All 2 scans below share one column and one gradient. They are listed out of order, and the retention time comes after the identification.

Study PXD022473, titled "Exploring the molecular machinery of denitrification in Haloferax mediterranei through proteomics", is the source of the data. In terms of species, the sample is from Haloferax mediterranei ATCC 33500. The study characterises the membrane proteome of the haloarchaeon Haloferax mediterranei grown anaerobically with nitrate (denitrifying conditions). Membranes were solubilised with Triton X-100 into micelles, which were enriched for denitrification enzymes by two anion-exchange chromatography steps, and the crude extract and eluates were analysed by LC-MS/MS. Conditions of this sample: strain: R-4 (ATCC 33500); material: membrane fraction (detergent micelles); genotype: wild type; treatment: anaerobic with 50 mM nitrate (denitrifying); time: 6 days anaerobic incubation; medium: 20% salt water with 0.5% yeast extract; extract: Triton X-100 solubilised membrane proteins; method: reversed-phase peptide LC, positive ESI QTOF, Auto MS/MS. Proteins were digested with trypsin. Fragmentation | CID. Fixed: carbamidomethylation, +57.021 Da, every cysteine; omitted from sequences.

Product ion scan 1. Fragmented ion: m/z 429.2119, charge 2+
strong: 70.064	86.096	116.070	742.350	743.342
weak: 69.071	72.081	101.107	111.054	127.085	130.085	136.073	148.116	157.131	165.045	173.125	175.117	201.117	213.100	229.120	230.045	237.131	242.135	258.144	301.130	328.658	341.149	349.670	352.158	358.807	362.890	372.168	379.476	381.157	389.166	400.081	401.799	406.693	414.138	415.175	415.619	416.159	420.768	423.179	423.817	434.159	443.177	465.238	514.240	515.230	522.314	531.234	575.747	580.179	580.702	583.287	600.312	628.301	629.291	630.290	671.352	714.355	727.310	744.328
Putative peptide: IDVHYNP, 90%
Matched peaks:
116.070 y1
70.064 immonium P
86.096 immonium L/I
742.350 b6
744.328 y6
628.301 b5
229.120 b2
352.158 int(DVH)
714.355 a6
465.238 b4
727.310 y6-NH3
514.240 int(VHYN)
301.130 int(HY)
136.073 immonium Y
72.081 immonium V
600.312 a5
Retention time: 35.3 min

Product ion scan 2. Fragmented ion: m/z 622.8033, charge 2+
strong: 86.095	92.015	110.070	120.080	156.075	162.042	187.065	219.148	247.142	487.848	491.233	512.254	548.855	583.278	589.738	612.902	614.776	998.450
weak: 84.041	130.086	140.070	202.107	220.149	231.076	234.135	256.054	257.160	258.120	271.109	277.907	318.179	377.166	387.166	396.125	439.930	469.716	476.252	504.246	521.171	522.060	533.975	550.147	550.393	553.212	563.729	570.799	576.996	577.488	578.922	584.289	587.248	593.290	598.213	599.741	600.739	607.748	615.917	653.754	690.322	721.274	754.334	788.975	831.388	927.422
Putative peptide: FVAGESAAGALDH, 99%
Matched peaks:
219.148 a2
120.080 immonium F
998.450 y11
247.142 b2
86.095 immonium L/I
110.070 immonium H
512.254 y5
156.075 y1
583.278 y6
318.179 b3
476.252 a5
271.109 y2
927.422 y10
504.246 b5
220.149 a2 isotope
Retention time: 41.6 min